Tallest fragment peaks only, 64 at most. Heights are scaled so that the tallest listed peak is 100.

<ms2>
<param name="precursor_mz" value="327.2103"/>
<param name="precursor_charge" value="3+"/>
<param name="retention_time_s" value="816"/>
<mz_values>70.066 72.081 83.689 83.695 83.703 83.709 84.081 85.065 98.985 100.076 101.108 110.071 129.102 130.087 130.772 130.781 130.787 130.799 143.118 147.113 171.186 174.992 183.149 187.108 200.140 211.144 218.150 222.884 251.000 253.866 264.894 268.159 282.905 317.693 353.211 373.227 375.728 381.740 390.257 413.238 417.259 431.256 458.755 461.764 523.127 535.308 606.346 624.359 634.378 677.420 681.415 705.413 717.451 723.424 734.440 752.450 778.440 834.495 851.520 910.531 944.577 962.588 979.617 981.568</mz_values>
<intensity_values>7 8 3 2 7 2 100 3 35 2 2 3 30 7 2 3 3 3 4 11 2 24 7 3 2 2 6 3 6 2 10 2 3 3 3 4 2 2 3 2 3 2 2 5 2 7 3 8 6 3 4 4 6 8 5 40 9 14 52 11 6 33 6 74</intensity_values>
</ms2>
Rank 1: KVAGRIHAK
Reliability: secure, 99%
Alternative assignments: -
Modified residues: none; Molecular formula: C43H78N16O10; Precursor mass error: +0.4 ppm; Matched intensity: 46%; From protein: Lysine--tRNA ligase (KARS1, Q15046); Position in protein: 127-135; Taxon: Homo sapiens; Measured neutral mass: 978.609 Da; Stretches of unproven order: G4-H7
Labelled peaks: immonium K-NH3 = 84.081, y8 = 851.520, y7 = 752.450, y1-H2O = 129.102, y8-NH3 = 834.495, y1 = 147.113, immonium V = 72.081, y1-NH3 = 130.087, y2 = 218.150, prec = 979.617, b7-NH3(2+) = 373.227, y6 = 681.415, immonium H = 110.071, b8(2+) = 417.259, b7(2+) = 381.740, y2-H2O = 200.140, a1 = 101.108, b2-NH3 = 211.144

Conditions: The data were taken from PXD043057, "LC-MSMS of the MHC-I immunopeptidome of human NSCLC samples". Sample species: Homo sapiens. The peptides were not produced by a protease digestion step. The spectra were recorded on orbitrap.